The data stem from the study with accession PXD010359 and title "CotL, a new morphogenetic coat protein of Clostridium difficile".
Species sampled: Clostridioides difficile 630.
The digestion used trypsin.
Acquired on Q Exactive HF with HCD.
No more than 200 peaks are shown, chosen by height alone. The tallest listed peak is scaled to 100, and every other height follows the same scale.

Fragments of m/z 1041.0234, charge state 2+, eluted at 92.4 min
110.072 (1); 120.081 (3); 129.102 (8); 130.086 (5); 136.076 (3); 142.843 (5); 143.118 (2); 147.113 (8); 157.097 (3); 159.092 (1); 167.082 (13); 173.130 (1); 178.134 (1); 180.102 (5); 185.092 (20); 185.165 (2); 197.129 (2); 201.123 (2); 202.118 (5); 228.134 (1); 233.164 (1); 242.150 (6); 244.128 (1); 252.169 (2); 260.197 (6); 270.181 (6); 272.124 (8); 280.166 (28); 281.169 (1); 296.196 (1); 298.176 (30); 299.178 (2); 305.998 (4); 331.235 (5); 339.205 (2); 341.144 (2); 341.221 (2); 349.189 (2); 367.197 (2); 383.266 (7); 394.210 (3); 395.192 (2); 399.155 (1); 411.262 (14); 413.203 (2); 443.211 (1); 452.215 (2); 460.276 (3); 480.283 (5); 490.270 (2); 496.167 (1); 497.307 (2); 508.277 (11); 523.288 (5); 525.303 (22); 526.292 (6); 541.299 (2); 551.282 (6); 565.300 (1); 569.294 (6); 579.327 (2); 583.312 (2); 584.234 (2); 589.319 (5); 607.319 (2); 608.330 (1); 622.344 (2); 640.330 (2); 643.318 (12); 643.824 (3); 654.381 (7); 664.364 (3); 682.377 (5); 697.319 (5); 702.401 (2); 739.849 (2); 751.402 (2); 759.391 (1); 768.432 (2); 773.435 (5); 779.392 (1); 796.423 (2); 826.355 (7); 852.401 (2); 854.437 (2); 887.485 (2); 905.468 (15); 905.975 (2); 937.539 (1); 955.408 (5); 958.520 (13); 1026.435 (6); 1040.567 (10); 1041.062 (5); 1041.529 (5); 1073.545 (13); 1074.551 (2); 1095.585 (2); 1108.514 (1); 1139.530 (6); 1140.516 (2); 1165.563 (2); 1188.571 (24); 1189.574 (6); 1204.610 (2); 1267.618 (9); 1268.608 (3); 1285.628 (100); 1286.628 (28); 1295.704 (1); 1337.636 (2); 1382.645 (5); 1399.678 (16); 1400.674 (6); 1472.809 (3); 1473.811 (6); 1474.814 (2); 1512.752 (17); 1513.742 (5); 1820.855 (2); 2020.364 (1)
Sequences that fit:
  DGVPSILNPDDANALEEALK, probability 99%
Molecular formula: C89H145N23O34
Mass error: -0.1 ppm
Intensity explained: 70%
Cleavages seen: 15 of 19
Protein match: Electron transfer flavoprotein small subunit (etfB1, Q188I4)
Location: 28-47
Protein's organism: Clostridioides difficile
Precursor neutral mass: 2080.032 Da
Order not shown by the fragments: D1-V3, P4-I6
Ion assignments: 147.11 -> y1, 260.20 -> y2, 331.24 -> y3, 460.28 -> y4, 589.32 -> y5, 702.40 -> y6, 773.44 -> y7, 887.49 -> y8, 958.52 -> y9, 1073.55 -> y10, 1188.57 -> y11, 1285.63 -> y12, 643.32 -> y12^2, 1399.68 -> y13, 1512.75 -> y14, 905.47 -> y17^2, 272.12 -> b3, 569.29 -> b6, 682.38 -> b7, 796.42 -> b8, 129.10 -> y1-H2O, 130.09 -> y1-NH3, 1267.62 -> y12-H2O, 1382.65 -> y13-NH3, 551.28 -> b6-H2O, 664.36 -> b7-H2O, 779.39 -> b8-NH3, 244.13 -> a3, 541.30 -> a6, 654.38 -> a7, 157.10 -> int GV, 167.08 -> int PS-H2O, 173.13 -> int SI-CO, 185.09 -> int PS, 197.13 -> int VP, 201.12 -> int SI, 228.13 -> int LN, 280.17 -> int PSI-H2O, 298.18 -> int PSI, 341.22 -> int ILN, 411.26 -> int PSIL, 443.21 -> int ALEE, 525.30 -> int PSILN, 584.23 -> int PDDANA, 281.17 -> int PSI-H2O isotope, 299.18 -> int PSI isotope, 643.82 -> y12^2 isotope, 905.98 -> y17^2 isotope, 1074.55 -> y10 isotope, 1189.57 -> y11 isotope, 1286.63 -> y12 isotope, 1400.67 -> y13 isotope